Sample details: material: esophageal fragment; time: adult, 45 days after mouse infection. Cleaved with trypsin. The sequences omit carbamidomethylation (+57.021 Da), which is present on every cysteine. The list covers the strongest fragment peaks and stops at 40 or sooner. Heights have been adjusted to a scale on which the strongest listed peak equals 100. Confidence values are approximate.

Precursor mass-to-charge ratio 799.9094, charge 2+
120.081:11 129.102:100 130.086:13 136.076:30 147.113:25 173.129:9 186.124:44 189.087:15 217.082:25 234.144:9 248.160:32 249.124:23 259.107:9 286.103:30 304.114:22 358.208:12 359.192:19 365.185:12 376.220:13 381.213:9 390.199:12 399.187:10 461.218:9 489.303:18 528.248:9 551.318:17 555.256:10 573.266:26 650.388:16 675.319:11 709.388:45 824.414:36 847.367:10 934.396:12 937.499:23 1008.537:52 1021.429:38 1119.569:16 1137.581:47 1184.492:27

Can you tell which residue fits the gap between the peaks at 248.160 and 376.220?
The interval measures 128.060 and matches glutamine (Q), residue mass 128.059.

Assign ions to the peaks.
ion	m/z
y1	147.113
y2	248.160
y3	376.220
y4	489.303
y6	709.388
y7	824.414
y8	937.499
y9	1008.537
y10	1137.581
y1-H2O	129.102
y1-NH3	130.086
y3-H2O	358.208
y3-NH3	359.192
y10-H2O	1119.569
b2-H2O	259.107
b5-H2O	573.266
a2	249.124
GK internal	186.124
Imm-F	120.081
Imm-Y	136.076

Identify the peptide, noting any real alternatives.
- EFGKEALDGYLQTK (prob. 99%)
Probably mixed in: SESLYSSGDFYMSK (2+), giving b2 217.082, y2 234.144, b3 304.114, y3 365.185, y4 528.248, y5 675.319, y7 847.367, y8 934.396, y9 1021.429, y10 1184.492